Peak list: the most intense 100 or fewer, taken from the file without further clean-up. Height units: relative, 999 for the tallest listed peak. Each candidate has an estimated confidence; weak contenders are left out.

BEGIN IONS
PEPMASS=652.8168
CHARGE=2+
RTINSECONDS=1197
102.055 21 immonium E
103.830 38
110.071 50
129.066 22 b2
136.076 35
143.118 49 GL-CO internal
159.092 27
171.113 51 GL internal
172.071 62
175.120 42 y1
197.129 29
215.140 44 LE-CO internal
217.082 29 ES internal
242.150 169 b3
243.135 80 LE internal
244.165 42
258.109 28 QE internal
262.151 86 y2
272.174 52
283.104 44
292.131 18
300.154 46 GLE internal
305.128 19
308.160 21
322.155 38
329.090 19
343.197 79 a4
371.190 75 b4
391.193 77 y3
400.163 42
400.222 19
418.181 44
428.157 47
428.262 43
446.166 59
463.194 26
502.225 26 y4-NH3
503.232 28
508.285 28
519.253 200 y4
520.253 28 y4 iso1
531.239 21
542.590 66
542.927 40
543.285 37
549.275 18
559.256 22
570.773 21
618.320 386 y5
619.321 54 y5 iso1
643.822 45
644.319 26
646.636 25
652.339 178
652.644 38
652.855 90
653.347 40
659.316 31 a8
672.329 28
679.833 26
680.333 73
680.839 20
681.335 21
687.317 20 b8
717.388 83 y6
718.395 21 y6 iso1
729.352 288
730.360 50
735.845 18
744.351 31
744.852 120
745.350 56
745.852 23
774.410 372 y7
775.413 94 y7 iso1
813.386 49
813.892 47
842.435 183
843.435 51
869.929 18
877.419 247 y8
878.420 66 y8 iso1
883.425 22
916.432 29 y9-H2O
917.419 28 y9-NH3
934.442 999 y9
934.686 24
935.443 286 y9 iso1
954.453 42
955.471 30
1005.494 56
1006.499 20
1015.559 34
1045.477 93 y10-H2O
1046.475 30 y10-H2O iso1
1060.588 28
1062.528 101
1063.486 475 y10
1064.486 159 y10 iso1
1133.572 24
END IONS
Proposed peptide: AGLEGCGVVQESR, 99%
Mods: none | Molecular formula: C52H89N17O20S | Calculated mass: 1303.6190 Da | Mass error: -0.0 ppm | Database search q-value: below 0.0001 | Protein match: enoyl-[acyl-carrier-protein] reductase (Amuc_1190, B2URD0) | Species: Akkermansia muciniphila | Precursor neutral mass: 1303.619 Da
Looks chimeric with: GNAGYIGEDGVPR, charge 2, m/z 652.82; its peaks: b2 172.071, y2 272.174, y4 428.262, b5 463.194, y5 543.285, y6 672.329, y7 729.352, y8 842.435, y9 1005.494, y10 1062.528

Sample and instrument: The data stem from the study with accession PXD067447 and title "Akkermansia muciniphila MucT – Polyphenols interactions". Species: Akkermansia muciniphila ATCC BAA-835. Conditions of this sample: strain: MucT (ATCC BAA-835); material: cells; medium: basal medium; treatment: vehicle control; time: 21 h. Proteins were cut into peptides with trypsin. Tandem mass spectra were obtained on Orbitrap Exploris 480 by means of HCD fragmentation.